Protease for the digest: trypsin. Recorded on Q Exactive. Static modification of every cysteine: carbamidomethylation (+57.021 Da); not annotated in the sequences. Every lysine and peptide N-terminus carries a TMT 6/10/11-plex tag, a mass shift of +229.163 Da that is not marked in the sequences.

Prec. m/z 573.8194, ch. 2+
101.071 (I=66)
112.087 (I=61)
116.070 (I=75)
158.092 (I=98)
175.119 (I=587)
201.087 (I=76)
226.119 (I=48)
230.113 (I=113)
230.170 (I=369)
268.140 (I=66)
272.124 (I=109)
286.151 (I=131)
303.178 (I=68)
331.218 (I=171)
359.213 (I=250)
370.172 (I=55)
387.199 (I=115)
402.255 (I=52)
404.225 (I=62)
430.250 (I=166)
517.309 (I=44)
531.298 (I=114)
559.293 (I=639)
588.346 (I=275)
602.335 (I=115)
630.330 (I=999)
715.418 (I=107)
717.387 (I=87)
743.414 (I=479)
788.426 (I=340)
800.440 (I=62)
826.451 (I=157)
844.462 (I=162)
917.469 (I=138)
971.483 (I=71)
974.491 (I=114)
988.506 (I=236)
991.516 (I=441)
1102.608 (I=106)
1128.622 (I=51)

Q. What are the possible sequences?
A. EAEALTQR (firm)

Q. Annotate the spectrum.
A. 101.071 Q immonium, 112.087 R-NH3 immonium, 158.092 y1-NH3, 175.119 y1, 201.087 internal AE, 230.113 internal TQ, 230.170 cleaved tag, 272.124 internal AEA, 286.151 y2-NH3, 303.178 y2, 331.218 a1, 359.213 b1, 387.199 y3-NH3, 402.255 a2, 404.225 y3, 430.250 b2, 517.309 y4, 531.298 a3, 559.293 b3, 588.346 y5, 602.335 a4, 630.330 b4, 715.418 a5, 717.387 y6, 743.414 b5, 788.426 y7, 826.451 b6-H2O, 844.462 b6

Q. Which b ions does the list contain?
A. b1, b2, b3, b4, b5 and b6.

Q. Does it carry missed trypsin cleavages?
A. Missed cleavages: none.